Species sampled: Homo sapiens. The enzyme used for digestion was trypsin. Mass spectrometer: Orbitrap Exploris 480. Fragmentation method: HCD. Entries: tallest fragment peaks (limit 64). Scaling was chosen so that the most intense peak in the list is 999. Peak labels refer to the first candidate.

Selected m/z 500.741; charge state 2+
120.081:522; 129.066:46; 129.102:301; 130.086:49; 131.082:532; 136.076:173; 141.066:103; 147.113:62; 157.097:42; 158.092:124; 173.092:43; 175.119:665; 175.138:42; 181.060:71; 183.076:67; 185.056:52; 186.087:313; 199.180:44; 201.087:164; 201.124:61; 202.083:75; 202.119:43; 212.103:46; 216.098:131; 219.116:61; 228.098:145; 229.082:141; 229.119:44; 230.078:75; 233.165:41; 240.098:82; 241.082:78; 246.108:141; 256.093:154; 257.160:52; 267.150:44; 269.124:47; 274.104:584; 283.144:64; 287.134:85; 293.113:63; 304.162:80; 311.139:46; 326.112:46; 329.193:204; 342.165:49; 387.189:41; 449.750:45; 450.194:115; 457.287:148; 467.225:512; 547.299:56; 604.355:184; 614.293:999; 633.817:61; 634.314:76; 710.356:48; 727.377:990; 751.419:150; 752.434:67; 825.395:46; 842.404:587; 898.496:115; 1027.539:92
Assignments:
175.12,y1 +R
304.16,y2 +E
467.23,y3 +Y
614.29,y4 +F
727.38,y5 +L
842.40,y6 +D
274.10,b2 +(cam)-TD
387.19,b3 +L
158.09,y1-NH3
287.13,y2-NH3
450.19,y3-NH3
710.36,y5-NH3
256.09,b2-H2O
131.08,a1
246.11,a2
201.12,internal DL-CO
229.12,internal DL
283.14,internal FY-CO
293.11,internal YE
311.14,internal FY
120.08,immonium F
136.08,immonium Y
Potential peptides:
* (cam)-TDLFYER (very likely, 90%)
Mods: carbamidomethylation on the N-terminus; Theoretical neutral mass: 999.4662 Da; Explained intensity: 64%; Bond coverage: 6 of 6; Protein: PHD finger-like domain-containing protein 5A (PHF5A, Q7RTV0); Species: Homo sapiens; Residues the ladder does not order: none